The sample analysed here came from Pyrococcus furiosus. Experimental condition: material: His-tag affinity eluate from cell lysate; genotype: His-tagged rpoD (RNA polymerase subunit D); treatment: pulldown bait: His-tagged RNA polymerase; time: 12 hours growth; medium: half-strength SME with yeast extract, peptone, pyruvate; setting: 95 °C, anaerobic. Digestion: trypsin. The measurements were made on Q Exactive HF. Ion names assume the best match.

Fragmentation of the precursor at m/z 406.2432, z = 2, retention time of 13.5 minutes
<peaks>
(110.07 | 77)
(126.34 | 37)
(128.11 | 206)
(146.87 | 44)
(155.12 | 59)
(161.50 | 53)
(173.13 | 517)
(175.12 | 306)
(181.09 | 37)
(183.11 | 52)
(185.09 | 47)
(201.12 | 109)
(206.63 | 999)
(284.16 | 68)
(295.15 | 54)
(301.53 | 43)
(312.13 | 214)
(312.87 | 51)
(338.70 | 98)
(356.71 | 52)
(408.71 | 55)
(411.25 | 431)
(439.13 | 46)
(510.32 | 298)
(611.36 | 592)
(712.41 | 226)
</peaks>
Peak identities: 110.07 imm. H; 173.13 a2; 175.12 y1; 183.11 b2-H2O; 201.12 b2; 284.16 b3-H2O; 295.15 y2-NH3; 356.71 y6(2+); 411.25 y3; 510.32 y4; 611.36 y5; 712.41 y6
Leading candidate: VTTVVHR
Reliability: high, 99%
Calculated mass: 810.4712 Da
Precursor error: +0.8 ppm
Cleavages seen: 5 of 6
Protein: Sulfhydrogenase 1 subunit gamma (hydG, Q8U2E4)
Species: Pyrococcus furiosus
Measured neutral mass: 810.472 Da
Residues the ladder does not order: V5-H6